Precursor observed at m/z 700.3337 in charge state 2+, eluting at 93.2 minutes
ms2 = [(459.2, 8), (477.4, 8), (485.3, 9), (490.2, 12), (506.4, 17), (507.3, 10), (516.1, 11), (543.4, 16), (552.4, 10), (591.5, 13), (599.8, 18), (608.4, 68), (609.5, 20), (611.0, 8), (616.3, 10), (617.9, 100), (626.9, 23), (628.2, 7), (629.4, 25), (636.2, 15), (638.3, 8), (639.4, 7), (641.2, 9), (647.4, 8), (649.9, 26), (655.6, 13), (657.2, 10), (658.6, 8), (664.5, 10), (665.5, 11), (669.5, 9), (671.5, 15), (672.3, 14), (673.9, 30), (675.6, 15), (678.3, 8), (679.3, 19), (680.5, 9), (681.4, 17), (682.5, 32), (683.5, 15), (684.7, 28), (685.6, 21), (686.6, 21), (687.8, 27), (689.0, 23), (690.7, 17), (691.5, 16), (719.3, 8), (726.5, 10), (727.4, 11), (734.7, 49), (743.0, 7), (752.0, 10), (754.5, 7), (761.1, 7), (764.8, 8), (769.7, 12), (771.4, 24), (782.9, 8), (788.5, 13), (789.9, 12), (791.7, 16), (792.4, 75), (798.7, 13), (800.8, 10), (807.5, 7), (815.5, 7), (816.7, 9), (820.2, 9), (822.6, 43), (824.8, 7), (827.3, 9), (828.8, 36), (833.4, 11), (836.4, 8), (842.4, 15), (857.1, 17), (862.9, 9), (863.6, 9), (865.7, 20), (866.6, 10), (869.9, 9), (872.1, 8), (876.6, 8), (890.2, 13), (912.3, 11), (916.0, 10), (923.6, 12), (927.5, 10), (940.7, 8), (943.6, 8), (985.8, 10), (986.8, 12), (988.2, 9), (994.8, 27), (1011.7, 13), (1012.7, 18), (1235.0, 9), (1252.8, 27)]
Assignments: 477.4: y4; 608.4: y5 +M; 771.4: y6 +Y; 842.4: y7 +A; 629.4: b6; 792.4: b7 +Y; 923.6: b8 +M; 459.2: y4-H2O; 754.5: y6-NH3; 609.5: y5 iso1
Call: VVDLMAYMASK[+43.0058]E (90%)
Mods: carbamylation on K11
Elemental formula: C60H98N14O20S2
Monoisotopic mass: 1398.6523 Da
Precursor error: +0.4 ppm
Precursor neutral mass: 1398.653 Da

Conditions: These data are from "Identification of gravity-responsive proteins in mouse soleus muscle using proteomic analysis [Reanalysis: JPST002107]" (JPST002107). Sample species: Mus musculus. Recorded for this sample: strain: C57BL/6J; material: soleus muscle; treatment: hypergravity. Proteins were subjected to digestion with trypsin. The instrument was LTQ Orbitrap Elite. Low-resolution MS/MS; allow 0.5 m/z on fragment masses.